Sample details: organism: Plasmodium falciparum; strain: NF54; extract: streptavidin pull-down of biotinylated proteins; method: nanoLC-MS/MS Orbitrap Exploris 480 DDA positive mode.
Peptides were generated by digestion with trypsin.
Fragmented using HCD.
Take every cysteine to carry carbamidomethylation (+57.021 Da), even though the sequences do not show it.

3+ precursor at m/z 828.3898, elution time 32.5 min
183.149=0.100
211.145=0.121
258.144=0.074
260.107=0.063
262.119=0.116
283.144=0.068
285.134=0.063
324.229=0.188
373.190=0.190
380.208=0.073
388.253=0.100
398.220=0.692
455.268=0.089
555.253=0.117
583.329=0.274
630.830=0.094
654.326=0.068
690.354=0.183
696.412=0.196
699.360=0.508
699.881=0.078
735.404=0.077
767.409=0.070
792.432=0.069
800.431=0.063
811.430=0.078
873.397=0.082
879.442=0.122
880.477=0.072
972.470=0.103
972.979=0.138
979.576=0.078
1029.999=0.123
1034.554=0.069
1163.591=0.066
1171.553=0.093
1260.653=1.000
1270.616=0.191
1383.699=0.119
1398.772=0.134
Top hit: GGFYDGECGAAPNHAVILVGYGMK (probable)
Mods: only the fixed ones
Chemical formula: C110H163N29O33S2
Precursor mass error: +2.7 ppm
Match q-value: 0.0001
Precursor neutral mass: 2482.148 Da
Ions assigned: y5 at 555.253; y6 at 654.326; y7 at 767.409; y9 at 979.576; y13 at 1398.772; y13(2+) at 699.881; y14(2+) at 735.404; y17(2+) at 879.442; y19(2+) at 972.470; y20(2+) at 1029.999; b3 at 262.119; y19(2+) 13C at 972.979